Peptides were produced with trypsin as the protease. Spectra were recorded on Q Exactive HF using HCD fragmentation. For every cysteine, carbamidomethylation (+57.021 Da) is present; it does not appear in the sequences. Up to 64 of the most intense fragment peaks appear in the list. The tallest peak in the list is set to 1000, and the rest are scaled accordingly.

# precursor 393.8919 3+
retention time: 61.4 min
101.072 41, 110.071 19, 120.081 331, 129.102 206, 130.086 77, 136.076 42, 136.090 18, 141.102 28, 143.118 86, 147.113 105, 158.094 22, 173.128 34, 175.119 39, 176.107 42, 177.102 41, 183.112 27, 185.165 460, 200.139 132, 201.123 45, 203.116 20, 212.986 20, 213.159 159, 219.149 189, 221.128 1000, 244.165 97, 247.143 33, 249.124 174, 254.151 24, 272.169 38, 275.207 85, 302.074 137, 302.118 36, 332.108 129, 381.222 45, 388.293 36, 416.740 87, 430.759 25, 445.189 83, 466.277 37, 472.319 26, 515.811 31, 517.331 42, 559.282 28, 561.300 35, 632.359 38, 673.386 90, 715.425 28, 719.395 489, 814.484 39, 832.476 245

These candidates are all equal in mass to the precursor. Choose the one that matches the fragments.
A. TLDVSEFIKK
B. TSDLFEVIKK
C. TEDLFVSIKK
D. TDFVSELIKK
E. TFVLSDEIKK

E - TFVLSDEIKK.

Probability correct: 0.99
Assigned peaks: 120.081: imm(F) | 129.102: y1-H2O | 130.086: y1-NH3 | 147.113: y1 | 173.128: internal-LS-CO | 183.112: internal-LS-H2O | 185.165: internal-VL-CO | 201.123: internal-LS | 213.159: internal-VL | 219.149: internal-FV-CO | 221.128: a2 | 247.143: internal-FV | 249.124: b2 | 275.207: y2 | 332.108: internal-SDE | 388.293: y3 | 416.740: y7^2+ | 445.189: internal-LSDE | 466.277: y8^2+ | 517.331: y4 | 632.359: y5 | 719.395: y6 | 832.476: y7